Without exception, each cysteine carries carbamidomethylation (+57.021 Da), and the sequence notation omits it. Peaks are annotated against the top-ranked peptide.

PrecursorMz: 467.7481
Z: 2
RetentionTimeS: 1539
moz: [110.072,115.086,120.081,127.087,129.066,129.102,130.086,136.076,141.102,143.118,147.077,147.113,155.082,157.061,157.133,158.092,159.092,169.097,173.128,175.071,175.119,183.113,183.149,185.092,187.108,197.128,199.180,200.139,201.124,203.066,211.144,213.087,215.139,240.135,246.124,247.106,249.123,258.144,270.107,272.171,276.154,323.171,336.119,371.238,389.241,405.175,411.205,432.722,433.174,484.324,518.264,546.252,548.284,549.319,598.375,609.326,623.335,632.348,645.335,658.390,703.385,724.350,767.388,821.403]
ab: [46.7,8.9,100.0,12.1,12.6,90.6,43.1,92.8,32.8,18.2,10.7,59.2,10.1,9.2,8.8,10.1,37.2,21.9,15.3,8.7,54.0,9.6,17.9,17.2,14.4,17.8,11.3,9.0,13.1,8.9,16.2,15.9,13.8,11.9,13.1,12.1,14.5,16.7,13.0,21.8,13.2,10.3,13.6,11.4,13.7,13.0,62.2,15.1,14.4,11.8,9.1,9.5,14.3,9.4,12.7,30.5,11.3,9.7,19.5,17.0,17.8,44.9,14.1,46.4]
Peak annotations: 129.10 -> y1-H2O, 130.09 -> y1-NH3, 136.08 -> imm. Y, 147.11 -> y1, 183.15 -> a2, 211.14 -> b2, 258.14 -> y2-H2O, 270.11 -> int(PDG), 276.15 -> y2, 336.12 -> int(DGY), 389.24 -> y3, 411.21 -> y7++, 433.17 -> int(PDGY), 518.26 -> a5, 546.25 -> b5, 609.33 -> y5, 724.35 -> y6, 821.40 -> y7
Call: IPDGYLEK
Probability: 0.99
Modified residues: none
Backbone bonds with an ion: 6 of 7
Source protein: Cyclin-dependent kinase 17 (CDK17, Q00537)
Residues: 153-160
Species: Homo sapiens
Precursor neutral mass: 933.482 Da

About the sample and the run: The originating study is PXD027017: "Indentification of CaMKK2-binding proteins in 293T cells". Organism: Homo sapiens. Conditions of this sample: strain: HEK293T; material: cells; genotype: Flag empty vector; treatment: pull-down control (Flag empty vector); extract: anti-Flag immunoprecipitate. Proteins were proteolysed with trypsin. Mass spectrometer Q Exactive, fragmentation HCD.